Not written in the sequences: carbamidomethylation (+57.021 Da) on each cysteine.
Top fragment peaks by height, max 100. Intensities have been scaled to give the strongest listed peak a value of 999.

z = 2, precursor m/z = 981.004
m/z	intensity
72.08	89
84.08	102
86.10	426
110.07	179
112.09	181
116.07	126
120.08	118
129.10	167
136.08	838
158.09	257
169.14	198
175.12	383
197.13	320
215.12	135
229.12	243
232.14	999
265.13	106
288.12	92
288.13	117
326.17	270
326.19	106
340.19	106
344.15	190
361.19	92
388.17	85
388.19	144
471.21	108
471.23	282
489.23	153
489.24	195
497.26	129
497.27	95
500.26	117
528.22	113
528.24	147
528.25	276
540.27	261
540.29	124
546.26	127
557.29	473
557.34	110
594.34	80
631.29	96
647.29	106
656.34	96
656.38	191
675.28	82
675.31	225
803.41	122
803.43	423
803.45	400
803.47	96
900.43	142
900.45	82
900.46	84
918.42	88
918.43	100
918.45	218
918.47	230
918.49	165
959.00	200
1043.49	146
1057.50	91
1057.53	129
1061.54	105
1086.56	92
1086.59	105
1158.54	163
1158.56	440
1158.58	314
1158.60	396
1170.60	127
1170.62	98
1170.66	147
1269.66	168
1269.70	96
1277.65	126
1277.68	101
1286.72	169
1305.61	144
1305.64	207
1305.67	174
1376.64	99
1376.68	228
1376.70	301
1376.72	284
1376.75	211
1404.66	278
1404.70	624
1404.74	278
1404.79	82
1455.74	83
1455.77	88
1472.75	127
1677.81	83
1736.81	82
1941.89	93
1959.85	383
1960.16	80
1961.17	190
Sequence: (-17.03)-QIYTGEVLRDFVPVEGR
P(correct): 99%
Chemical formula: C89H137N23O27 | Matched intensity: 43% | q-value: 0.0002
Peak identities:
72.08  Imm-V
86.10  Imm-L/I
120.08  Imm-F
136.08  Imm-Y
158.09  y1-NH3
175.12  y1
197.13  a2
215.12  y2-NH3
232.14  y2
288.12  TGE internal
344.15  y3-NH3
388.19  b3
471.23  b4-H2O
489.24  b4
528.24  b5-H2O
540.29  y5-NH3
546.26  b5
594.34  y10^2
656.38  y6
675.31  b6
803.45  y7
900.46  y8-H2O
918.47  y8
1057.53  y9-NH3
1158.58  b10
1170.62  y10-NH3
1269.70  y11-NH3
1277.65  a11
1286.72  y11
1305.64  b11
1376.72  a12
1404.70  b12
1455.77  y13-NH3

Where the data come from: The material is from Streptomyces globisporus. Recorded for this sample: material: mycelium; setting: rhizosphere isolate of wild medicinal plants; medium: ISP-4 broth; time: 3 days growth; extract: intracellular proteins, tryptic digest. Protein digestion was performed with trypsin. Spectrometer: TripleTOF 5600.